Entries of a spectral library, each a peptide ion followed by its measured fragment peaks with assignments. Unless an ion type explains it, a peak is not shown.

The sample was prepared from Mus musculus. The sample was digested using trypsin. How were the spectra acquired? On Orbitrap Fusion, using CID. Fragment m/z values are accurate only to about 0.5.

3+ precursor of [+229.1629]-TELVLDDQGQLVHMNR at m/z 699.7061
420.33; I=39 (y3)
557.41; I=100 (y4)
558.45; I=19 (y4 M+1)
573.43; I=24 (b3)
599.64; I=25 (y10^2)
600.96; I=32 (b9^2)
656.53; I=61 (y5)
657.51; I=30 (y5 M+1)
672.61; I=81 (b4)
673.54; I=26 (b4 M+1)
721.67; I=40 (b11^2)
769.57; I=32 (y6)
785.69; I=61 (b5)
839.70; I=50 (b13^2)
900.61; I=47 (b6)
901.53; I=20 (b6 M+1)
954.67; I=29 (y8)
1015.65; I=58 (b7)
1016.70; I=16 (b7 M+1)
ID confidence: secure